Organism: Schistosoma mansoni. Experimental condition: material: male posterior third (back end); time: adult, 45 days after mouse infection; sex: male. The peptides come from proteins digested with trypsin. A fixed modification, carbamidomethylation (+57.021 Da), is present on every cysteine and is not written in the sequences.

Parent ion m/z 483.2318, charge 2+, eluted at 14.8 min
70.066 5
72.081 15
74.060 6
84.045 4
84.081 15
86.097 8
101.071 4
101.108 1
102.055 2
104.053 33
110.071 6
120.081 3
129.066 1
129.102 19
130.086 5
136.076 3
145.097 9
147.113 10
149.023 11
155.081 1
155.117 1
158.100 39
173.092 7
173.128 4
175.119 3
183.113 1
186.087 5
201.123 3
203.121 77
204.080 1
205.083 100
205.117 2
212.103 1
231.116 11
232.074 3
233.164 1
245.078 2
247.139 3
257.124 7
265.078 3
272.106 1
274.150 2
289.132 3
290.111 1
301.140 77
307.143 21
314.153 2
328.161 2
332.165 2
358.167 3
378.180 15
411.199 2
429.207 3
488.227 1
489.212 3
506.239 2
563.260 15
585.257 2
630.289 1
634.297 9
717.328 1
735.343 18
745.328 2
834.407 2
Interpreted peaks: y1 (147.113); y2 (307.143); y3 (378.180); y4 (506.239); y5 (563.260); y6 (634.297); y7 (735.343); y8 (834.407); b2 (231.116); b3 (332.165); y1-H2O (129.102); y1-NH3 (130.086); y2-H2O (289.132); y4-H2O (488.227); y4-NH3 (489.212); y7-H2O (717.328); b3-H2O (314.153); a2 (203.121); int AGQ (257.124); int AGQA (328.161); imm. V (72.081); imm. T (74.060); imm. Q-NH3 (84.045); imm. K-NH3 (84.081); imm. Q (101.071); imm. K (101.108); imm. M (104.053)
Peptide call: MVTAGQACK
Confidence in the match: high, 99%
Alternatives: none
Mods: only the fixed ones | Monoisotopic mass: 964.4470 Da | Precursor error: +2.1 ppm | Share of listed intensity explained: 48% | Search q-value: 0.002 | Species: Schistosoma mansoni | Residues the ladder does not order: none